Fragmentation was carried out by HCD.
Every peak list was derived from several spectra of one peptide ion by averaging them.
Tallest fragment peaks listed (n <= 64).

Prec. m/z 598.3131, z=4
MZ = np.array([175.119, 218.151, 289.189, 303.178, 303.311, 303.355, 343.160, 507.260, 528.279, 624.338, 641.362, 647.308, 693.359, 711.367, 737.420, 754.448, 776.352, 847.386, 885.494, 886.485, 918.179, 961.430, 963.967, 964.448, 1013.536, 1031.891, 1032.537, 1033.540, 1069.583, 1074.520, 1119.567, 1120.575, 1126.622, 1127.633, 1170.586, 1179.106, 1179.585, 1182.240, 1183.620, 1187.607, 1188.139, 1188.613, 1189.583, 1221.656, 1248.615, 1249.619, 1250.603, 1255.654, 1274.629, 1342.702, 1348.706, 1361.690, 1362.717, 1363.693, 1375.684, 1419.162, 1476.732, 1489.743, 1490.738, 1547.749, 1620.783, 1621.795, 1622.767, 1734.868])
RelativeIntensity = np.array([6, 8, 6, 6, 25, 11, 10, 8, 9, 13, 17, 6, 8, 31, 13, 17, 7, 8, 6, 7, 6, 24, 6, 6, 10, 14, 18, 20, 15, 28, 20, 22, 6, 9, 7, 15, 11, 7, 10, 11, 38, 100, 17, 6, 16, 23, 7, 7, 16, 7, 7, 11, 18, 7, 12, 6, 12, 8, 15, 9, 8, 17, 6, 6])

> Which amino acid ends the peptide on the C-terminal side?
Lysine, symbol K.

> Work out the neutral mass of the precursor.
Take the m/z, subtract 1.00728, multiply what remains by 4, and you get 2389.223 Da.

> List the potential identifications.
IANASALLM[+15.9949]QLESPLESVM[+15.9949]AAAK
Confidence: very high, 99%

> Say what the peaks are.
y12 13C: 1249.619
y11 13C: 1120.575
y11: 1119.567
y10 13C: 1033.540
y10: 1032.537
b8: 754.448
b7: 641.362
y12: 1248.615
b7-NH3: 624.338
b8-NH3: 737.420
y13: 1361.690
b6: 528.279
y5: 507.260
y14: 1489.743
y7: 693.359
y2: 218.151
y12 13C2: 1250.603
y3: 289.189

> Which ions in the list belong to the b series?
b6, b7 and b8.

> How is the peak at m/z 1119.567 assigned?
The peak at m/z 1119.567 belongs to y11, i.e. the last 11 residues (SPLESVMAAAK), charge 1+.

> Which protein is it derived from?
Ribokinase (rbsK, P0A9J6), residues 132 to 154.